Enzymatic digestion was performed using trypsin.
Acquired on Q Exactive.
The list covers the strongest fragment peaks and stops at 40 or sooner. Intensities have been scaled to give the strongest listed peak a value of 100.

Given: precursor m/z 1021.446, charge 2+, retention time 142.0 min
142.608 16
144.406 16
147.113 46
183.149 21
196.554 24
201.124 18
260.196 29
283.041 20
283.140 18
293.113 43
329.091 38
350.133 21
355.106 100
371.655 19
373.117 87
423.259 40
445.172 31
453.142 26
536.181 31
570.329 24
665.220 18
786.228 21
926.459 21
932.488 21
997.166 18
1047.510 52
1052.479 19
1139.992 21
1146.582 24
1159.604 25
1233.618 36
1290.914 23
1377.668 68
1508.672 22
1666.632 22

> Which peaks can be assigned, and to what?
147.113 → y1
260.196 → y2
423.259 → y3
570.329 → y4
932.488 → y7
1047.510 → y8
1146.582 → y9
1233.618 → y10
1377.668 → y12
373.117 → b3
536.181 → b4
665.220 → b5
355.106 → b3-H2O
293.113 → int. YE
350.133 → int. YEG
453.142 → int. C[Carbamidomethyl]YE

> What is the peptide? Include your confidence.
  [Gln->pyro-Glu]-QTC[Carbamidomethyl]YEGSSVDSFQFYLK (confidence 99%)

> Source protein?
Histamine N-methyltransferase (hnmt, A0A671XNE4), residues 256 to 272.

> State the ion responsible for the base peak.
Ion b3-H2O is the peak at m/z 355.106: the first 3 residues (QTC), charge 1+ after loss of water.